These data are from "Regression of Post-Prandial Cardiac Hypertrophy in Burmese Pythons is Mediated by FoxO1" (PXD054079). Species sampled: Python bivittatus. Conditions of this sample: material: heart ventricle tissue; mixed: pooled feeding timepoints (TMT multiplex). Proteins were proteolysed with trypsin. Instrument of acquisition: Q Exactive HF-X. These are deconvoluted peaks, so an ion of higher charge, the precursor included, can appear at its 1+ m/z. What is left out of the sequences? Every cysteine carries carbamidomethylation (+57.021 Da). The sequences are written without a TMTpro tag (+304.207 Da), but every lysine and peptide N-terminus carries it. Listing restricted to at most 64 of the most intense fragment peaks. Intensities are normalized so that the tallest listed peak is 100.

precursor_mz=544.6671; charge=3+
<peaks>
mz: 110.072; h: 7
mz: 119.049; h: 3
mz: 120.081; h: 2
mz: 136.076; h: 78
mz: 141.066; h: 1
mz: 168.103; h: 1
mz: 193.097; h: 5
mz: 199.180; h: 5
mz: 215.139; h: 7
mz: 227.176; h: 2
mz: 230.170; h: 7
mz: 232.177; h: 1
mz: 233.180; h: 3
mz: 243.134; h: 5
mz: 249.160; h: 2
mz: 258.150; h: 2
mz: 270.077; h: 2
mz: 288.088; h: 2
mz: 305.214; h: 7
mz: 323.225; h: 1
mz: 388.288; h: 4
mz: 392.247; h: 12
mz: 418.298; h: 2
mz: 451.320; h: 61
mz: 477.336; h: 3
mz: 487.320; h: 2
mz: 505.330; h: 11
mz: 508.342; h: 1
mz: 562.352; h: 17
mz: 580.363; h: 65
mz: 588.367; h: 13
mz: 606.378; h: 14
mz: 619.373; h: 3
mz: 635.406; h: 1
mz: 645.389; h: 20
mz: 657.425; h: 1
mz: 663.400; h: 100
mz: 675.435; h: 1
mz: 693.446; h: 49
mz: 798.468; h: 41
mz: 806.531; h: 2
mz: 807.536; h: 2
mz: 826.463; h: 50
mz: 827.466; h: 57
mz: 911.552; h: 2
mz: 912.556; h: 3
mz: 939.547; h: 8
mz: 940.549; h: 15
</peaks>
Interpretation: SITGYILEK
How sure: high, 99%
Theoretical neutral mass: 1630.9791 Da
Intensity explained: 82%
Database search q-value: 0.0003
Taxon: Python bivittatus
Order not shown by the fragments: none
Fragment ions: 136.076 = imm(Y), 199.180 = int. IL-CO, 215.139 = int. IT, 227.176 = int. IL, 243.134 = int. LE, 305.214 = cleaved tag, 392.247 = b1, 451.320 = y1, 477.336 = a2, 487.320 = b2-H2O, 505.330 = b2, 562.352 = y2-H2O, 580.363 = y2, 588.367 = b3-H2O, 606.378 = b3, 635.406 = a4, 645.389 = b4-H2O, 663.400 = b4, 675.435 = y3-H2O, 693.446 = y3, 798.468 = a5, 806.531 = y4, 807.536 = y4 iso1, 826.463 = b5, 911.552 = a6, 939.547 = b6